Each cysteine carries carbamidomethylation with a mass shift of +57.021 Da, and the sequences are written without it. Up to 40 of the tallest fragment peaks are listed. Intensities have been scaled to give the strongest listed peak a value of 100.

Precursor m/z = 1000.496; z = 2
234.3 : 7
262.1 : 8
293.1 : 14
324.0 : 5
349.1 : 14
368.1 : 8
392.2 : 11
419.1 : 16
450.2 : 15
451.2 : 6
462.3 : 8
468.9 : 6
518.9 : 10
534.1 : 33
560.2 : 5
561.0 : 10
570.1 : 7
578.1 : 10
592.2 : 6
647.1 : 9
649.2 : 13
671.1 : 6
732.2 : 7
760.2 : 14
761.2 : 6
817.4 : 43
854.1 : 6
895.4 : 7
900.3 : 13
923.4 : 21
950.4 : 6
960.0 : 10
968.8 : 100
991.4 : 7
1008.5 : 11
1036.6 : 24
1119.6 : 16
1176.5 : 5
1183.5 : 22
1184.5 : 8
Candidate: RFDDLLYLM(ox)PAAQTSDK, probability 0.99
Modifications: oxidation on M9; Chemical formula: C88H138N22O29S; Monoisotopic mass: 1998.9721 Da; Matched intensity: 57%; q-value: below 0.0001; Protein match: Septum site-determining protein MinD (minD, Q01464); Protein positions: 79-95; Stretches of unproven order: R1-D3, P10-A11, D16-K17
Peak labels: y8 817.4 | b4 534.1 | b8 1036.6 | b9 1183.5 | b7 923.4 | b3 419.1 | y4 450.2 | y3 349.1 | b6 760.2 | y6 649.2 | a8 1008.5 | b8 2+ 518.9 | y5 578.1 | b5 647.1 | y2 262.1 | b9 isotope 1184.5 | a7 895.4 | prec-H2O 2+ 991.4 | a6 732.2 | y4 isotope 451.2 | b6 isotope 761.2 | b9 2+ 592.2 | y5-H2O 560.2

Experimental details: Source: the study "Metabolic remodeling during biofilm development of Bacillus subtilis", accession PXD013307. Sample organism: Bacillus subtilis subsp. subtilis NCIB 3610 = ATCC 6051 = DSM 10. Recorded for this sample: strain: NCIB 3610; material: pellicle biofilm cells; time: 28 h. Proteolysis: trypsin. Precursors were fragmented using HCD. Fragment masses are of low resolution, good to about 0.5 m/z.